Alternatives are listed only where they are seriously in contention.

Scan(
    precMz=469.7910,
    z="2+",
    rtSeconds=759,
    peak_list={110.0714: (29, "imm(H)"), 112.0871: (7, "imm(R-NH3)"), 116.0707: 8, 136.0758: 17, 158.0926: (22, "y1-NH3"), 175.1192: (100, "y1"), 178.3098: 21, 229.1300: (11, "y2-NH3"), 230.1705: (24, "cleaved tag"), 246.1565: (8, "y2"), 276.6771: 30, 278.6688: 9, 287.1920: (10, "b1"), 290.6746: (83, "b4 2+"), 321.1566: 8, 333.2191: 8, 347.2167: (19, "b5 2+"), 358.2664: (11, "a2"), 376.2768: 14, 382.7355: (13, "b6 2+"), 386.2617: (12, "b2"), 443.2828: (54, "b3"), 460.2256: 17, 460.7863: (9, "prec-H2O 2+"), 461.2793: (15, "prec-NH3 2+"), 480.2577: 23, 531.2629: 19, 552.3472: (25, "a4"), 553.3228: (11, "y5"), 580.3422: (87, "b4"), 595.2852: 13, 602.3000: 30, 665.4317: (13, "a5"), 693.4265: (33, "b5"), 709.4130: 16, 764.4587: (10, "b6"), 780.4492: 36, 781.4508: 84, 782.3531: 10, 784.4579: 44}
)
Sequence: [TMT6plex]-GVGHLAR
Certainty: 60%
Could also be: [TMT6plex]-GVGHIAR - 40%
Measured neutral mass: 937.567 Da

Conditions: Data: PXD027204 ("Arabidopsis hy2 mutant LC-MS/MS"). Source species: Arabidopsis thaliana. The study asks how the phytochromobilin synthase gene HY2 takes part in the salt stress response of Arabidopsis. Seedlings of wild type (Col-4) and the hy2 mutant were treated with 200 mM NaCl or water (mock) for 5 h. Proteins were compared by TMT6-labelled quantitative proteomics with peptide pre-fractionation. The proteins had been digested by trypsin. Run on Orbitrap Fusion Lumos, fragmented with HCD.